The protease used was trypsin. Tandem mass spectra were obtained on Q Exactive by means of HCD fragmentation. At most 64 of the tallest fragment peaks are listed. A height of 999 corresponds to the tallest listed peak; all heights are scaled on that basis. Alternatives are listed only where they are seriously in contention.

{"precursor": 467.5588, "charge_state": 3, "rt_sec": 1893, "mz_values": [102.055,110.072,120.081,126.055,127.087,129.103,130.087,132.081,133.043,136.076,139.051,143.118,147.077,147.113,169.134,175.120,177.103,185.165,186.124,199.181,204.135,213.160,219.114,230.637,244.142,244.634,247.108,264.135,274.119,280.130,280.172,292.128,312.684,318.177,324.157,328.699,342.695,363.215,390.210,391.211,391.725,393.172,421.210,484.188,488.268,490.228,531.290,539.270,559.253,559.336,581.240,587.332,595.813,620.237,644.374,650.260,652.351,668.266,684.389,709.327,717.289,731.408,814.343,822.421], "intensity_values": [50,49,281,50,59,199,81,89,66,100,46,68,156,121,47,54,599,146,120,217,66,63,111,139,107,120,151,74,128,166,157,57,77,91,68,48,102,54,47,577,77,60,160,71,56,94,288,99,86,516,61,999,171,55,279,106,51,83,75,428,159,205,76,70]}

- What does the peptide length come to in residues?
  Length: 13 residues.

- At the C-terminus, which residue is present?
  Glycine (G).

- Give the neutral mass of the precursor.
  With 1.00728 as the proton mass, (m/z − 1.00728) × 3 = 1399.655 Da.

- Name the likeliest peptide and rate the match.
    SRFPVPPPEC[+57.0215]SAG 99%

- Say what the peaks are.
  102.055 (E immonium), 120.081 (F immonium), 133.043 (C(cam) immonium), 147.077 (y2), 244.142 (b2), 244.634 (b4^2), 324.157 (internal PPE), 342.695 (b6^2), 363.215 (a3), 391.211 (b3), 421.210 (internal PPPE), 484.188 (internal PPEC[+57.0215]), 488.268 (b4), 559.336 (a5), 581.240 (internal PPPEC[+57.0215]), 587.332 (b5), 620.237 (y6), 684.389 (b6), 717.289 (y7), 814.343 (y8)

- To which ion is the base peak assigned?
  m/z 587.332 is b5: the first 5 residues (SRFPV), charge 1+.

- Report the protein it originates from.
  Probable xyloglucan endotransglucosylase/hydrolase protein 7 (XTH7, Q8LER3, Arabidopsis thaliana), residues 280 to 292 (shared; other genes: 2).

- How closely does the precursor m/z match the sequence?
  m/z (calc) = 467.5591; error = -0.6 ppm.

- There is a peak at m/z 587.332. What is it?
  The signal at m/z 587.332 corresponds to b5, namely the first 5 residues (SRFPV), charge 1+.